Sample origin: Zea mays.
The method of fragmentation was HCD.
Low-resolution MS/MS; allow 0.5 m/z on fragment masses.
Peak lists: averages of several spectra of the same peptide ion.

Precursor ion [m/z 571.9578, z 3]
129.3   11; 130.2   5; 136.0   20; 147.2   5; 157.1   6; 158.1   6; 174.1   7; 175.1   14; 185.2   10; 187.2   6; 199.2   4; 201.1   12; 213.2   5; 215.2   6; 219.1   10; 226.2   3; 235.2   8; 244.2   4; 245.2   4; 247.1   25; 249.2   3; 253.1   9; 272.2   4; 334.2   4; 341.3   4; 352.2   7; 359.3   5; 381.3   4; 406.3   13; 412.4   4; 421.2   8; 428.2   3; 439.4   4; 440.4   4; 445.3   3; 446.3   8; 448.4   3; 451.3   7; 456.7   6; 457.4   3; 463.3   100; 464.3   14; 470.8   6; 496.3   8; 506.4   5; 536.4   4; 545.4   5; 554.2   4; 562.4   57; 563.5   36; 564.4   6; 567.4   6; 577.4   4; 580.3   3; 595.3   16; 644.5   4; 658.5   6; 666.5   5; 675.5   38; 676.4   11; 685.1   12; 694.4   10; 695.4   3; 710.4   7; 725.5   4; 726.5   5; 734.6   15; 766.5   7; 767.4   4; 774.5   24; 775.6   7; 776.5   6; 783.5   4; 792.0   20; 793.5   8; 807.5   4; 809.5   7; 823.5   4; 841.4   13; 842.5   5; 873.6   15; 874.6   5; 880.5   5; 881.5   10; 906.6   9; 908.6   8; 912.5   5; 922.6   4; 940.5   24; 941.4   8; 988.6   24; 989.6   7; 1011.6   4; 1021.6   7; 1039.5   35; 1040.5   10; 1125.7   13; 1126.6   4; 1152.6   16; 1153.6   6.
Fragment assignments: y5 (463.3); y6 (562.4); y7 (675.5); b10 (1039.5); b2 (247.1); y8 (774.5); b9 (940.5); y10 (988.6); y16(2+) (792.0); b11 (1152.6); y9 (873.6); y15(2+) (734.6); y1 (175.1); y5 M+1 (464.3); b8 (841.4); y11 (1125.7); y4 (406.3); y14(2+) (685.1); y7 M+1 (676.4); a2 (219.1); b10 M+1 (1040.5); b9 M+1 (941.4); y5-NH3 (446.3); b8(2+) (421.2); y10 M+1 (989.6); b10-H2O (1021.6); y8 M+1 (775.6); y7-NH3 (658.5); b11 M+1 (1153.6); b9(2+) (470.8); y9 M+1 (874.6); b8 M+1 (842.5); y11 M+1 (1126.6); y2-H2O (244.2); y5-H2O (445.3)
Putative peptide: MDVGSVHDVVLVGGSSR
Probability: 0.99
Calculated monoisotopic mass: 1712.8516 Da | Residues the ladder does not order: G4-V6, G14-S16